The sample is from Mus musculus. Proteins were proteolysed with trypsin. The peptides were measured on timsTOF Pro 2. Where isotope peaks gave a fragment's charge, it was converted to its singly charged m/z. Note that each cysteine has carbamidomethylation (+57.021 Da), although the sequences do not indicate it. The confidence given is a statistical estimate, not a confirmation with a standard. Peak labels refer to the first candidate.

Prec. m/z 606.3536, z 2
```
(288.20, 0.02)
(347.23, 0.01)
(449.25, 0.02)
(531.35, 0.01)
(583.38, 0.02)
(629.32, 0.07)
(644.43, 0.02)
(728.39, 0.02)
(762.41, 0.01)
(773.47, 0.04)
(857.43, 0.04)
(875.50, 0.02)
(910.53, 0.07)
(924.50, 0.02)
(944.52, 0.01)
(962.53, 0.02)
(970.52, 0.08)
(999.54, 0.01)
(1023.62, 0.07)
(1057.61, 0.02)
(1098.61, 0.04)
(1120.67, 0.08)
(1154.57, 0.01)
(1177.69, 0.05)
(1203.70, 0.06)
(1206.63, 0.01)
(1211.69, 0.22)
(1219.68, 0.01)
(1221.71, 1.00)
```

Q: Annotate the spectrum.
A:
288.20  y_2
629.32  y_5
728.39  y_6
857.43  y_7
970.52  y_8
1098.61  y_9
583.38  b_5
924.50  b_8
1211.69  parent

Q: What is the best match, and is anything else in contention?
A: IKLEVPEDLR (confidence 99%)

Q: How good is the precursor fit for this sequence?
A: Calculated m/z: 606.3533; error: +0.4 ppm.

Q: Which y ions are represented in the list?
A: y2, y5, y6, y7, y8 and y9.

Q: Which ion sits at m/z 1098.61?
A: Identity of m/z 1098.61: y_9 - the last 9 residues (KLEVPEDLR), charge 1+.

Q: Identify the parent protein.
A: Fragile X messenger ribonucleoprotein 1 (Fmr1, P35922), residues 129 to 138.